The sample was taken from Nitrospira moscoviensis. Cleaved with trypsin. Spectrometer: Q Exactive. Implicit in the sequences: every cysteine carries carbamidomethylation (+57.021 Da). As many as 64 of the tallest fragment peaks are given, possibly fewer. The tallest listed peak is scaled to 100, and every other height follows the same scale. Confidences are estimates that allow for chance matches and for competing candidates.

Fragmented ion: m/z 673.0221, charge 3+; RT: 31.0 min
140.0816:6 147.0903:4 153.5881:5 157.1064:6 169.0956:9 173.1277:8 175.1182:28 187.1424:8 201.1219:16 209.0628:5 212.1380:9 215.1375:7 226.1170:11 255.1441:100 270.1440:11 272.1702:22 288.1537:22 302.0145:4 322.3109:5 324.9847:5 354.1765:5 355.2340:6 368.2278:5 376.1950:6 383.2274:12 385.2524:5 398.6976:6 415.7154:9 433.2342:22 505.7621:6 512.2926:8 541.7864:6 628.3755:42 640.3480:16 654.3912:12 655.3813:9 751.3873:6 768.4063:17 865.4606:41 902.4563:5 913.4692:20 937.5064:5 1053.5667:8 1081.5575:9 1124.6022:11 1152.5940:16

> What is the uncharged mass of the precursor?
By the relation M = (m/z − 1.00728) × 3, M is 2016.044 Da.

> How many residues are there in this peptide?
18 amino acid residues.

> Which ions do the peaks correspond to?
y1-18 = 157.1064; y1 = 175.1182; a2 = 187.1424; b2 = 215.1375; PQQ internal = 354.1765; y6-17^2 = 376.1950; y7^2 = 433.2342; b9^2 = 505.7621; y4 = 512.2926; y5 = 640.3480; b6 = 655.3813; y6-17 = 751.3873; y6 = 768.4063; y7 = 865.4606; b8 = 913.4692; a10 = 1053.5667; b10 = 1081.5575; a11 = 1124.6022; b11 = 1152.5940

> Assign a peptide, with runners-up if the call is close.
- LTLNRGEEPAAPQQTVHR, probability 99%